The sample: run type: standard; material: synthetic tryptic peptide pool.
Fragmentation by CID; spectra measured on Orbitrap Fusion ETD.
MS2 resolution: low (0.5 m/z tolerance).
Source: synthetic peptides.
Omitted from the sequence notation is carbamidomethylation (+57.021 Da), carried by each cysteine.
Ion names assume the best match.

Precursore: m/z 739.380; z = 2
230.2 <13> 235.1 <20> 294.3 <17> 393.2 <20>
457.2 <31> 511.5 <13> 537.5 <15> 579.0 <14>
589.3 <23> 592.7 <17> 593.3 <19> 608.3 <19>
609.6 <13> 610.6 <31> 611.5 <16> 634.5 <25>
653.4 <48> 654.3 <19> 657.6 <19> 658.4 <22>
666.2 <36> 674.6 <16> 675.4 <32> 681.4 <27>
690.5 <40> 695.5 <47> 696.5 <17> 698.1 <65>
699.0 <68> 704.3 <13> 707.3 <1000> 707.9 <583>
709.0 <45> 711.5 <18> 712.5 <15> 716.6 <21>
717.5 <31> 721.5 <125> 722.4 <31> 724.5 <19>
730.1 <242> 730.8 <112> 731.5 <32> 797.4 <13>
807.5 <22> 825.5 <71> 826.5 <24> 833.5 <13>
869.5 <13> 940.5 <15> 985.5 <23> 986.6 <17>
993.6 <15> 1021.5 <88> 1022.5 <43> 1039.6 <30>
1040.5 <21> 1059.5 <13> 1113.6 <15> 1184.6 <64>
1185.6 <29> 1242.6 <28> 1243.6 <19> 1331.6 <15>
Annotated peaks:
y3 457.2
y11 2+ 634.5
b5 610.6
b6 681.4
b8 825.5
b10 1021.5
b11 1184.6
b7-NH3 721.5
b8-H2O 807.5
precursor-H2O 2+ 730.1
b5 13C 611.5
b8 13C 826.5
b10 13C 1022.5
b11 13C 1185.6
Proposed sequence: PLERNAGSPVYM[Oxidation]K (confidence 99%)
Molecular formula: C64H104N18O20S
Calculated mass: 1476.7395 Da
Matched intensity: 23%
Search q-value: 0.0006
Residues whose order the peaks leave open: P1-L2, E3-N5, G7-S8, P9-V10, M12-K13